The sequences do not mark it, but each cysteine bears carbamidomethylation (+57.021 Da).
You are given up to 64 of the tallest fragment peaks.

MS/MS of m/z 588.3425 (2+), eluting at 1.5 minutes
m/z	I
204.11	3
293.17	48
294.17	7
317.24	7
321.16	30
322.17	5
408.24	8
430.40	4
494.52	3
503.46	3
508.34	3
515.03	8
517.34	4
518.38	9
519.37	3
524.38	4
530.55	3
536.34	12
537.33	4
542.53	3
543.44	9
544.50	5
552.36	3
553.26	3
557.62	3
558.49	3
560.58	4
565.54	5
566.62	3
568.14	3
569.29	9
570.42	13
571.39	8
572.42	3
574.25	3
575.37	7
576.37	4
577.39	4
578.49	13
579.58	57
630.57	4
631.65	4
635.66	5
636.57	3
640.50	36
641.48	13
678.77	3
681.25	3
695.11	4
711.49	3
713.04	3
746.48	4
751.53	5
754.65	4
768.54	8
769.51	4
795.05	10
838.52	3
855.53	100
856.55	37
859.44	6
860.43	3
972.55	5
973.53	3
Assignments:
m/z 204.11: y2 +GK
m/z 317.24: y3 +L
m/z 430.40: y4 +L
m/z 543.44: y5 +L
m/z 640.50: y6 +P
m/z 768.54: y7 +Q
m/z 855.53: y8 +S
m/z 321.16: b2 +(+26.02)-FF
m/z 408.24: b3 +S
m/z 536.34: b4 +Q
m/z 746.48: b6 +PL
m/z 859.44: b7 +L
m/z 972.55: b8 +L
m/z 751.53: y7-17
m/z 838.52: y8-17
m/z 518.38: b4-18
m/z 293.17: a2
m/z 508.34: a4
m/z 579.58: parent-18(2+)
m/z 537.33: b4+i
m/z 641.48: y6+i
m/z 769.51: y7+i
m/z 856.55: y8+i
m/z 860.43: b7+i
m/z 973.53: b8+i
Peptide matches:
- (+26.02)-FFSQPLLLGK (75%)

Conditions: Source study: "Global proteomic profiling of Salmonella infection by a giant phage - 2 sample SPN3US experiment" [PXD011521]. The protease here was trypsin. Recorded on LTQ Orbitrap Velos. Low-resolution MS/MS; allow 0.5 m/z on fragment masses.